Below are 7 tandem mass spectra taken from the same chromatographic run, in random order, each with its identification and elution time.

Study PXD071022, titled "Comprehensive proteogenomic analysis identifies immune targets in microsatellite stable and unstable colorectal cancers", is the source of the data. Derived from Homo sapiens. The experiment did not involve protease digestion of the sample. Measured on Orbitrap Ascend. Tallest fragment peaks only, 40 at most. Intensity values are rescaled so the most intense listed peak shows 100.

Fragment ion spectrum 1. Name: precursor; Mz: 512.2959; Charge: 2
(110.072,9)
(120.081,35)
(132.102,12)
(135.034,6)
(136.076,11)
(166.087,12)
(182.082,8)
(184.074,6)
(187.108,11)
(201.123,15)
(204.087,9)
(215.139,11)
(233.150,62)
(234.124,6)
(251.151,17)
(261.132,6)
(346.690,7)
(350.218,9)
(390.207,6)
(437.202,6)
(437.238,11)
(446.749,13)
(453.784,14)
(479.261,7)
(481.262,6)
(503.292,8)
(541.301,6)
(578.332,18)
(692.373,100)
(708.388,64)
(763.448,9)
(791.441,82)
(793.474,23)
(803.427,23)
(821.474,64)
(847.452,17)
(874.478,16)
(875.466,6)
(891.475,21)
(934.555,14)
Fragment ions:
y1 +L	132.102
y2 +T	233.150
b2 +LH	251.151
b3 +V	350.218
b7	692.373
b7 2+	346.690
b8 +V	791.441
b9 2+ +T	446.749
y2-H2O	215.139
b9-H2O	874.478
a8	763.448
parent-H2O 2+	503.292
VT internal	201.123
immonium H	110.072
Assignment: LHVDGVAVTL
P(correct): 99%
Elution time: 88.9 minutes

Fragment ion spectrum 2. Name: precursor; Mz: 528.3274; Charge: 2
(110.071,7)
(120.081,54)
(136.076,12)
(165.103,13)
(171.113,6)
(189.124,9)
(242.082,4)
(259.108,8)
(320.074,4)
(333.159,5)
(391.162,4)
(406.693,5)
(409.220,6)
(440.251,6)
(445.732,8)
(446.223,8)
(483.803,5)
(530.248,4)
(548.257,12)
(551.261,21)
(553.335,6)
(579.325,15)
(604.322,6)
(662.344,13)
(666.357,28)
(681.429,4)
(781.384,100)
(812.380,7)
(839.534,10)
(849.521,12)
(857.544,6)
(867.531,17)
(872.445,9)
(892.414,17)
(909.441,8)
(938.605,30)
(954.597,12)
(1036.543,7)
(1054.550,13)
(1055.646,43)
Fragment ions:
y2 +VA	189.124
y8	857.544
y9 +P	954.597
b4	440.251
b5 +I	553.335
b6 +K	681.429
b8 +SV	867.531
b9 2+ +V	483.803
y8-H2O	839.534
b8-H2O	849.521
a2	171.113
parent	1055.646
Assignment: TPLQIKSVVA
P(correct): 99%
Looks chimeric with: FQDSGLSRF [z=2] - b3 391.162, y3 409.220, y5 579.325, y6 666.357, y7 781.384, y8 909.441
Elution time: 65.8 minutes

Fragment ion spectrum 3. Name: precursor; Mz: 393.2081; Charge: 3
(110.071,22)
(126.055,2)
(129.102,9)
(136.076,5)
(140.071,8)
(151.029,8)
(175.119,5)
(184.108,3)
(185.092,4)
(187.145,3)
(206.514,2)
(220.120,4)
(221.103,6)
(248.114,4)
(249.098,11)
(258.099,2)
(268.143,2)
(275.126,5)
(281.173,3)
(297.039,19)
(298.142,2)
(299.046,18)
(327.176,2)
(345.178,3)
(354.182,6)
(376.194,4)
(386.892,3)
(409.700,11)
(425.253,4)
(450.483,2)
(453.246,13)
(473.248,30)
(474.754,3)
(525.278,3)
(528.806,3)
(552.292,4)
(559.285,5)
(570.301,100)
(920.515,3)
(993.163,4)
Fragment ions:
y1 +R	175.119
y3 +SN	376.194
y4 +P	473.248
y5 +P	570.301
y6 2+ +H	354.182
y8 2+ +IQ	474.754
y9 2+ +T	525.278
y5-H2O	552.292
y6-H2O 2+	345.178
y7-NH3 2+	409.700
b4-H2O	453.246
PS internal	185.092
immonium H	110.071
Assignment: QTIQHPPSNR
P(correct): 99%
Elution time: 14.4 minutes

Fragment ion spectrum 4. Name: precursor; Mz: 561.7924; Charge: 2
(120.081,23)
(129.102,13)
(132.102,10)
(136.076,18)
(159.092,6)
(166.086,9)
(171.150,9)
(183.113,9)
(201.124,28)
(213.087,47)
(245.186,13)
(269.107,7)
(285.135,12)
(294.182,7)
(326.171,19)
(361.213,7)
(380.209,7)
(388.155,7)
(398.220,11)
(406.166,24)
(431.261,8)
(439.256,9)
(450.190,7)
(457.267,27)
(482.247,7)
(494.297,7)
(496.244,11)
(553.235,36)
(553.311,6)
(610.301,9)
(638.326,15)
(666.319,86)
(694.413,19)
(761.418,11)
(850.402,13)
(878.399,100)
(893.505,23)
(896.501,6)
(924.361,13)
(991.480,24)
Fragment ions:
y1 +L	132.102
y2 +L	245.186
y4 +PD	457.267
b2 +MH	269.107
b3 +H	406.166
b4 +F	553.235
b5 +I	666.319
b7 +PD	878.399
b8 +L	991.480
b8 2+	496.244
y4-H2O	439.256
b3-H2O	388.155
a5	638.326
a7	850.402
PD internal	213.087
HF internal	285.135
IPD internal	326.171
HFI internal	398.220
immonium F	120.081
Assignment: MHHFIPDLL
P(correct): 99%
Elution time: 95.1 minutes

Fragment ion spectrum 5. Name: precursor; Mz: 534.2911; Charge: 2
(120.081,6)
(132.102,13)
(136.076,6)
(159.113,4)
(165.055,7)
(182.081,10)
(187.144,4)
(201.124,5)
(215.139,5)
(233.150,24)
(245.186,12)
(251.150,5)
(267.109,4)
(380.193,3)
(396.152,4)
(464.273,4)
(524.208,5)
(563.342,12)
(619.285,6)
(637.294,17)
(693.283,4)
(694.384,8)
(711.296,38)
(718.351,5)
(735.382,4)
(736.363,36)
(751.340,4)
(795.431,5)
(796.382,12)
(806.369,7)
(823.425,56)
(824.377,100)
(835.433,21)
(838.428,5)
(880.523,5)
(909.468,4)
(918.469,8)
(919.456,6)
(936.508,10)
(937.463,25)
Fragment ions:
y1 +L	132.102
y2 +T	233.150
b2 +EH	267.109
b3 +E	396.152
b4 +Q	524.208
b5 +L	637.294
b6 +V	736.363
b7 +V	835.433
y2-H2O	215.139
b5-H2O	619.285
b6-H2O	718.351
b8-H2O	918.469
b8-NH3	919.456
Assignment: EHEQLVVTL
P(correct): 99%
Looks chimeric with: LHEESDLLL [z=2] - y2 245.186, b2 251.150, b3 380.193, b6 711.296, b7 824.377, b8 937.463
Elution time: 77.3 minutes

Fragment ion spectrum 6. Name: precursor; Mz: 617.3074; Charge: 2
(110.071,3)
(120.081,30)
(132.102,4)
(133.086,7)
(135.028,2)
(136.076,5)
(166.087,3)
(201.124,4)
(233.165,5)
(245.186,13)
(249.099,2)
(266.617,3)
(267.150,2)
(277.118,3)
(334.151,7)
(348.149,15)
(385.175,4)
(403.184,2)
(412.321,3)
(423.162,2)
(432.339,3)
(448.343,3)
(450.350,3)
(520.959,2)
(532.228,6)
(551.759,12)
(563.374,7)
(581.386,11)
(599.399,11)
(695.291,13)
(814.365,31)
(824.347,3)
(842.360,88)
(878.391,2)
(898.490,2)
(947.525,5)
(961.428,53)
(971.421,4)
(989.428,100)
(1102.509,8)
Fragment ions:
y1 +I	132.102
y2 +L	245.186
b3 +HQH	403.184
b4 +E	532.228
b4 2+	266.617
b5 +Y	695.291
b5 2+	348.149
b6 +F	842.360
b7 +F	989.428
b8 +L	1102.509
b8 2+	551.759
b2-NH3	249.099
b3-H2O	385.175
b6-H2O	824.347
b7-H2O	971.421
a6	814.365
a7	961.428
immonium H	110.071
immonium F	120.081
immonium Y	136.076
Assignment: HQHEYFFLI
P(correct): 99%
Elution time: 106.0 minutes

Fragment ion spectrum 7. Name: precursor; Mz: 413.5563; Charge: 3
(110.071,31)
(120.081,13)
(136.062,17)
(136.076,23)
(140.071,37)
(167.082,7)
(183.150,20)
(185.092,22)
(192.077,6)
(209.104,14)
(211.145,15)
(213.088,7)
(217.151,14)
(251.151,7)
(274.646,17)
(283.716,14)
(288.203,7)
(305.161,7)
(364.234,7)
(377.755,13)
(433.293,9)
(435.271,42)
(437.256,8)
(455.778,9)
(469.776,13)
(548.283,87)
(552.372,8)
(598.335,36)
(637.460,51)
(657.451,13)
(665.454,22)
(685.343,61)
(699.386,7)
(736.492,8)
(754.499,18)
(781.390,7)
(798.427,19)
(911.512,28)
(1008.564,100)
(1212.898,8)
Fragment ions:
y4	548.283
y4 2+	274.646
y5 +H	685.343
y6 +L	798.427
y7 +L	911.512
y8 +P	1008.564
y2-NH3	305.161
b2-H2O	213.088
PL-CO internal	183.150
PL internal	211.145
LH internal	251.151
LLH internal	364.234
immonium H	110.071
immonium F	120.081
Assignment: ETPLLHPERF
P(correct): 99%
Elution time: 66.4 minutes